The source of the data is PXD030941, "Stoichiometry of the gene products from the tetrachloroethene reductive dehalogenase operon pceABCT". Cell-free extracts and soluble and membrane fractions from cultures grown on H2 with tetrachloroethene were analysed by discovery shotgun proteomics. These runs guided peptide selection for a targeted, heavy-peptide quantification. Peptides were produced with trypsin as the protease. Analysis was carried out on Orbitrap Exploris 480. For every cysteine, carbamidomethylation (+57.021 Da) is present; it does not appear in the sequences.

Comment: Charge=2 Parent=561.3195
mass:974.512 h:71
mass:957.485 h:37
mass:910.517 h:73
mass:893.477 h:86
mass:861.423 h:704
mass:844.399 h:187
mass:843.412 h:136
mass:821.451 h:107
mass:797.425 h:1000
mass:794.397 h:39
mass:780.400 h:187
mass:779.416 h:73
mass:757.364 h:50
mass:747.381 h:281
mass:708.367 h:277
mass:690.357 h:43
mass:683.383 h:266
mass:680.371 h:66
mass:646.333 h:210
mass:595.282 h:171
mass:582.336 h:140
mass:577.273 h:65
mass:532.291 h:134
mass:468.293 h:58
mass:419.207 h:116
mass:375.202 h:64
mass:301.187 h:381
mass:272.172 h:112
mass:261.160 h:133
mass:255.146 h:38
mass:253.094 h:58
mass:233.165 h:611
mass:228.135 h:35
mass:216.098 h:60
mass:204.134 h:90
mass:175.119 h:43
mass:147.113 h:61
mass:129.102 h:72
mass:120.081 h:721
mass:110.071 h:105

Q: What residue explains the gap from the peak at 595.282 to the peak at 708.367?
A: The spacing comes out at 113.085. That corresponds to leucine or isoleucine (L/I), residue mass 113.084.

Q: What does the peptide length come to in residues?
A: 10 residues in total.

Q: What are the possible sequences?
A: HDLTQIIPGK
Assignment confidence: high, 99%

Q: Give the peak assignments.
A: 147.113: y1 +K, 204.134: y2 +G, 301.187: y3 +P, 253.094: b2 +HD, 595.282: b5 +LTQ, 708.367: b6 +I, 821.451: b7 +I, 129.102: y1-18, 577.273: b5-18, 690.357: b6-18, 680.371: a6, 110.071: H immonium

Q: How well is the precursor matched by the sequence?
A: Against the calculated m/z of 561.3193, the error is +0.3 ppm.

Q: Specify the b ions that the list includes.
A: b2, b5, b6 and b7.

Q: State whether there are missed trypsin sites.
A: None were missed.

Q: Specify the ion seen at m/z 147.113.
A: m/z 147.113 represents y1, namely the last residue (K), charge 1+.